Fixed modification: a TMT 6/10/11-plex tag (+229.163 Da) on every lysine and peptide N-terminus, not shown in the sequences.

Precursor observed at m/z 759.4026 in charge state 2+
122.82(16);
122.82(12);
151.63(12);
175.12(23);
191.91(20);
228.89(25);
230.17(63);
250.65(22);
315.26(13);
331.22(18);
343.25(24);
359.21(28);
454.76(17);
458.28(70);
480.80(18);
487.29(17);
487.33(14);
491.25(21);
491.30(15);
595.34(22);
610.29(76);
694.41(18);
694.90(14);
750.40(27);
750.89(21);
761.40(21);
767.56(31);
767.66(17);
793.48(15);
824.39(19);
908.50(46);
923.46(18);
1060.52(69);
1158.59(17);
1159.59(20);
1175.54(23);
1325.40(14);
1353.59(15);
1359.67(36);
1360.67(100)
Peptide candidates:
- LDHVVDASYGGR (very high)
Modifications: only the fixed ones; Elemental formula: C63[13C]4H105N18[15N]O21; Monoisotopic mass: 1516.7837 Da; Precursor mass error: +4.6 ppm; Explained intensity: 52%; Cleavages seen: 7 of 11; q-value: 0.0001; Observed mass: 1516.791 Da; Order not fixed by the main ion series: A7-G11
Identified fragments: 175.12 y1, 230.17 tag ion, 315.26 a1, 343.25 b1, 454.76 b6^2+, 458.28 b2, 595.34 b3, 610.29 y6, 694.41 b4, 750.40 precursor-18^2+, 750.89 precursor-17^2+, 793.48 b5, 824.39 y8, 908.50 b6, 923.46 y9, 1060.52 y10, 1175.54 y11

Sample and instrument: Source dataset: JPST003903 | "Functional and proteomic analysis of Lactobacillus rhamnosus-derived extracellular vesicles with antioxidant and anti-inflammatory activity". The origin of the sample is Lacticaseibacillus rhamnosus. Peptides were generated by digestion with trypsin. Fragmentation was carried out by HCD.